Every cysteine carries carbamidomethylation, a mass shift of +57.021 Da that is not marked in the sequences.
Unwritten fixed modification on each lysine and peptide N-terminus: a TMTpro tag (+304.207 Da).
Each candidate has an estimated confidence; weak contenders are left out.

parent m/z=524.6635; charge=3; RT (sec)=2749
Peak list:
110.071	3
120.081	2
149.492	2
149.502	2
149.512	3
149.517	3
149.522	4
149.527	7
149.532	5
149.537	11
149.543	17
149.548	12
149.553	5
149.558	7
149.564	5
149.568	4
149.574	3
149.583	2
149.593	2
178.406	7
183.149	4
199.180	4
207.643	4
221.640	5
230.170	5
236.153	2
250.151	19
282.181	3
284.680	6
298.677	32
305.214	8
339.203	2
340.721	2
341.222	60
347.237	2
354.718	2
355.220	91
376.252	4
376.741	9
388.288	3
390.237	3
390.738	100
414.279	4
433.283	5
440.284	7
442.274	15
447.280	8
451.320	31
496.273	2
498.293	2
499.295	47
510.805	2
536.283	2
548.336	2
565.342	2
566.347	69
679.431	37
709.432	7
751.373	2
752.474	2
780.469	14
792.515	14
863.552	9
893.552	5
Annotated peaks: Imm-H = 110.07 | b1++ = 221.64 | b2++ = 250.15 | int(PLA) = 282.18 | b3++ = 298.68 | whole tag = 305.21 | int(GPLA) = 339.20 | b4++ = 355.22 | b5++ = 390.74 | a1 = 414.28 | b1 = 442.27 | b6++ = 447.28 | y1 = 451.32 | b2 = 499.30 | y2-H2O = 548.34 | y2 = 566.35 | y3 = 679.43 | b4 = 709.43 | a5 = 752.47 | b5 = 780.47 | y4 = 792.52 | y5 = 863.55 | b6 = 893.55
Interpretation: HGPLALIDK (prob. 99%)
Modified residues: only the fixed ones | Elemental formula: C60[13C]14H124N14[15N]4O18 | Calculated monoisotopic mass: 1570.9692 Da | Error: -0.3 ppm | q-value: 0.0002 | From protein: Glutamine--fructose-6-phosphate aminotransferase [isomerizing] 2 (GFPT2, O94808) | Protein positions: 578-586 | Observed mass: 1570.969 Da | Residues the ladder does not order: none

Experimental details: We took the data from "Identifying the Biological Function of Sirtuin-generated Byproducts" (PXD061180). The sample material stems from Homo sapiens. Sample details: strain: HCT116; material: cell lysate; extract: soluble fraction after 48-58 °C heat gradient; multiplexed treatments: water control, O-acetyl-ADP-ribose, ADP-ribose, nicotinamide, NAD, AMP (1 mM each). Enzyme used for proteolysis: trypsin. Run on Orbitrap Fusion Lumos, fragmented with HCD.